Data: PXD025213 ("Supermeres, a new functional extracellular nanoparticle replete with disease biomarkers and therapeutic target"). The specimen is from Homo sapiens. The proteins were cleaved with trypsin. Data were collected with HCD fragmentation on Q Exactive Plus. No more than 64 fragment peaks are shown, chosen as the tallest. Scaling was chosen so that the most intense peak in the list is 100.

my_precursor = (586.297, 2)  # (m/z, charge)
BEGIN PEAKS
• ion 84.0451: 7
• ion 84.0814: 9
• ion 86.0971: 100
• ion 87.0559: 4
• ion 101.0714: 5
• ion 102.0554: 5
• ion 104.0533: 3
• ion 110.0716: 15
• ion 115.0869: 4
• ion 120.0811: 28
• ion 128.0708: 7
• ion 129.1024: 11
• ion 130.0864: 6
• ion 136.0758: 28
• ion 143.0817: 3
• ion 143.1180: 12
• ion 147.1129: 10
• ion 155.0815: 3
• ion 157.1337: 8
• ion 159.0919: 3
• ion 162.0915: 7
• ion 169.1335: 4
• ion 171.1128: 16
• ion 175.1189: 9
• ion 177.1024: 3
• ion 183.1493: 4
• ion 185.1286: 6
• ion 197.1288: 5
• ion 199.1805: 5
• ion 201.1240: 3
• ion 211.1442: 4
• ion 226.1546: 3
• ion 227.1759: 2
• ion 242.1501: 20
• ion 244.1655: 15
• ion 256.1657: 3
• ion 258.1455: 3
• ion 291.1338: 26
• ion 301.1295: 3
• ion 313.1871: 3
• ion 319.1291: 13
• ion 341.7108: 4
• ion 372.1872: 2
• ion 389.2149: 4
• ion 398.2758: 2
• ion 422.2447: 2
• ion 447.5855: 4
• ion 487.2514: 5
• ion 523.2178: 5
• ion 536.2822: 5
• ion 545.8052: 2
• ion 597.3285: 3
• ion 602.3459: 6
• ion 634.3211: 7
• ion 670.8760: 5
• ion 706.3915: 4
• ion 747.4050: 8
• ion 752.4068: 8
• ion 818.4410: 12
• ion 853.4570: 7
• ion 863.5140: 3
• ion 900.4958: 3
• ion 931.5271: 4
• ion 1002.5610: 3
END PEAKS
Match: [Delta:H(2)C(2)]-YEFGIFNQK
Conf.: 0.75
Observed mass: 1170.579 Da
Ions assigned:
* 84.0451 = immonium E-H2O
* 84.0814 = immonium K-NH3
* 86.0971 = immonium L/I
* 87.0559 = immonium N
* 101.0714 = immonium Q
* 102.0554 = immonium E
* 120.0811 = immonium F
* 129.1024 = y1-H2O
* 130.0864 = y1-NH3
* 136.0758 = immonium Y
* 143.1180 = internal-GI-CO
* 147.1129 = y1
* 162.0915 = a1
* 171.1128 = internal-GI
* 258.1455 = y2-NH3
* 291.1338 = a2
* 319.1291 = b2
* 372.1872 = y3-NH3
* 389.2149 = y3
* 523.2178 = b4
* 536.2822 = y4
* 706.3915 = y6
* 853.4570 = y7